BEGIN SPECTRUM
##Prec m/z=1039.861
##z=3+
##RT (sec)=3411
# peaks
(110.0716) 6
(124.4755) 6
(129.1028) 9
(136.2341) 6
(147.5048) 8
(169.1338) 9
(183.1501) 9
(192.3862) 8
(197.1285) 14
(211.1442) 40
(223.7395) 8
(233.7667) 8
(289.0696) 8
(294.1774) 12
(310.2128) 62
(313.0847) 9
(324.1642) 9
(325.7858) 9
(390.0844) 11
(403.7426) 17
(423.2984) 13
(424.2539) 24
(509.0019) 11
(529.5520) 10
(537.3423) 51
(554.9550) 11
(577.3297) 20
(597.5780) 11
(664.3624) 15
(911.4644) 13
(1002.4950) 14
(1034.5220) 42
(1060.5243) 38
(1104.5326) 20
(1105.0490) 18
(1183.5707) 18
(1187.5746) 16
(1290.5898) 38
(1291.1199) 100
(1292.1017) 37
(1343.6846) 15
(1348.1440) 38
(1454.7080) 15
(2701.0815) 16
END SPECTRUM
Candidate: IPVLNPFESPSDYSN[Deamidated]LHEQTLASPSVFK (weak, 50%); else IPVLNPFESPSDYSNLHEQTLASPSVFK isolated at M+1 (very weak, 35%)
Deamidation and a 13C precursor both add about 1 Da.
From protein: Protein aurora borealis (BORA, Q6PGQ7)
Neutral mass: 3116.561 Da
Peak identities, assuming the first: 110.0716 H immonium; 129.1028 y1-18; 183.1501 a2; 197.1285 y3^2; 211.1442 b2; 294.1774 y2; 310.2128 b3; 423.2984 b4; 424.2539 internal PVLN; 537.3423 b5; 577.3297 y5; 664.3624 y6; 911.4644 y16^2; 1104.5326 y20^2; 1183.5707 b21-17^2; 1291.1199 y23^2; 1343.6846 y12; 1348.1440 y24^2

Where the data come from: In terms of species, the sample is from Homo sapiens. enzyme=trypsin. Method used for fragmentation: HCD.